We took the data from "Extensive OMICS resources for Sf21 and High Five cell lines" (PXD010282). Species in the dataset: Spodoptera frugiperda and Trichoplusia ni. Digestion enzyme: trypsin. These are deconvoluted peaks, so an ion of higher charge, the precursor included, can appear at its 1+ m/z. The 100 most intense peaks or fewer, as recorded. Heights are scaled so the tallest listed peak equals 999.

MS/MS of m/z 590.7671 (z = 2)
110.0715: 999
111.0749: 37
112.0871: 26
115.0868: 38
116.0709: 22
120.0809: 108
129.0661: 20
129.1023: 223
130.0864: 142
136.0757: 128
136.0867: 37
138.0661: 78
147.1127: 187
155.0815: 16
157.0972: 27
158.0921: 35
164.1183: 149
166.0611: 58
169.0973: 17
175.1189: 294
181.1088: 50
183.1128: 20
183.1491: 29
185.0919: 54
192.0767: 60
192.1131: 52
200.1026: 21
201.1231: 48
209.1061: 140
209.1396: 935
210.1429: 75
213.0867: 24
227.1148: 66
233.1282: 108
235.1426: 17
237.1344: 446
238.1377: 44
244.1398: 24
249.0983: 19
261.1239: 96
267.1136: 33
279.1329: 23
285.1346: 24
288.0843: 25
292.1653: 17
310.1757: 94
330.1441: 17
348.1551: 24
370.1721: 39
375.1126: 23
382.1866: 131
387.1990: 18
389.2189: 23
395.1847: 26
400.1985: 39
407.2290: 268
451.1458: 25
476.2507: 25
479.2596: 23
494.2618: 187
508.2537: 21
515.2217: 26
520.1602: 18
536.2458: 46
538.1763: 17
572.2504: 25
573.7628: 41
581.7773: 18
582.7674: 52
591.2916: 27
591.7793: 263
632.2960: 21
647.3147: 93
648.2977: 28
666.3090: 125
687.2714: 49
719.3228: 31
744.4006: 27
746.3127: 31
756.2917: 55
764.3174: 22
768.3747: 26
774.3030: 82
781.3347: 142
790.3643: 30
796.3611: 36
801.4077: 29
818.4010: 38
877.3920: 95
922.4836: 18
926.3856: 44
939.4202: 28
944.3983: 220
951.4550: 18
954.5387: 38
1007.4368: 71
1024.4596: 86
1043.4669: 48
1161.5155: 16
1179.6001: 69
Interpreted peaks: 110.0715 [immonium H] | 111.0749 [immonium H iso1] | 129.1023 [y1-H2O] | 130.0864 [y1-NH3] | 136.0757 [immonium Y] | 147.1127 [y1] | 157.0972 [int SP-CO] | 185.0919 [int SP] | 209.1396 [a2] | 210.1429 [a2 iso1] | 233.1282 [int PY-CO] | 237.1344 [b2] | 238.1377 [b2 iso1] | 261.1239 [int PY] | 288.0843 [int N[Deamidated]GD] | 292.1653 [y2-H2O] | 310.1757 [y2] | 330.1441 [int SPY-H2O] | 348.1551 [int SPY] | 375.1126 [int N[Deamidated]GDS] | 382.1866 [b3-H2O] | 389.2189 [y3-H2O] | 400.1985 [b3] | 407.2290 [y3] | 451.1458 [int YN[Deamidated]GD] | 476.2507 [y4-H2O] | 494.2618 [y4] | 515.2217 [b4] | 572.2504 [b5] | 648.2977 [y6-H2O] | 666.3090 [y6] | 687.2714 [b6] | 746.3127 [a7] | 756.2917 [b7-H2O] | 774.3030 [b7] | 781.3347 [y7] | 926.3856 [y8-H2O] | 944.3983 [y8] | 1043.4669 [y9]
ID: HVYN[Deamidated]GDSPYK
Certainty: 99%
Theoretical neutral mass: 1179.5197 Da; Precursor error: -0.0 ppm; Bonds covered: 9 of 9; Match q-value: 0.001; Measured neutral mass: 1179.520 Da